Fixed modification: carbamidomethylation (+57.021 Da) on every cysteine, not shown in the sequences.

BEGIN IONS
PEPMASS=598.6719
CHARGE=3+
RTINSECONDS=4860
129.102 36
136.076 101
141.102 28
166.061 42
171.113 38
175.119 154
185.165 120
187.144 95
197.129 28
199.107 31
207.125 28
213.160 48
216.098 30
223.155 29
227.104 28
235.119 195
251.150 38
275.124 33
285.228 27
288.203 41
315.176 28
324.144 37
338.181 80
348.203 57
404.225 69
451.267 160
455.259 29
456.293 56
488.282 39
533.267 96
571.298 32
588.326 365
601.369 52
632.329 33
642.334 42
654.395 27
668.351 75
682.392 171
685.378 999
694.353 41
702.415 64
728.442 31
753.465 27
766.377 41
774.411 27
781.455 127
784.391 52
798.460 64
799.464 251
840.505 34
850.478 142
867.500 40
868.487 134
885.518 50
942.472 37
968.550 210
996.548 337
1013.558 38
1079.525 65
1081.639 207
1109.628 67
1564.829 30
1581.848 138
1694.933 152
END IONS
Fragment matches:
| m/z | ion |
|---|---|
| 175.119 | y(1)+ +R |
| 338.181 | y(2)+ +Y |
| 451.267 | y(3)+ +I |
| 588.326 | y(4)+ +H |
| 685.378 | y(5)+ +P |
| 798.460 | y(6)+ +L |
| 1013.558 | y(8)+ +SQ |
| 1581.848 | y(13)+ |
| 1694.933 | y(14)+ +L |
| 213.160 | b(2)+ +VL |
| 456.293 | b(4)+ +SR |
| 682.392 | b(6)+ +PE |
| 781.455 | b(7)+ +V |
| 868.487 | b(8)+ +S |
| 996.548 | b(9)+ +Q |
| 1109.628 | b(10)+ +L |
| 571.298 | y(4)-NH3+ |
| 668.351 | y(5)-NH3+ |
| 1564.829 | y(13)-NH3+ |
| 850.478 | b(8)-H2O+ |
| 185.165 | a(2)+ |
| 654.395 | a(6)+ |
| 753.465 | a(7)+ |
| 968.550 | a(9)+ |
| 1081.639 | a(10)+ |
| 199.107 | internal-PE-CO |
| 207.125 | internal-PH-CO |
| 216.098 | internal-SQ |
| 223.155 | internal-HI-CO |
| 227.104 | internal-PE |
| 235.119 | internal-PH |
| 251.150 | internal-HI |
| 348.203 | internal-LPH |
| 136.076 | immonium Y |
Peptide: VLSRPEVSQLPHIYR
Match confidence: almost certain
Molecular formula: C81H132N24O22
Calculated monoisotopic mass: 1792.9948 Da
Error: -0.5 ppm
Share of listed intensity explained: 75%
Cleavages seen: 12 of 14
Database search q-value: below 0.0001
Source protein: Prohibitin (G4VS58)
Protein positions: 99-113
Species: Schistosoma mansoni
Neutral mass: 1792.994 Da
Order not shown by the fragments: S3-R4, P5-E6

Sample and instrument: Species sampled: Schistosoma mansoni. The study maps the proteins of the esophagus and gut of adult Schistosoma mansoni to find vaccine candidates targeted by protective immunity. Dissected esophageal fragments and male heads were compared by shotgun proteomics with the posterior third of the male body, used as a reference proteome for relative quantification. The sample: material: male head; time: adult, 45 days after mouse infection; sex: male. The enzyme used for digestion was trypsin.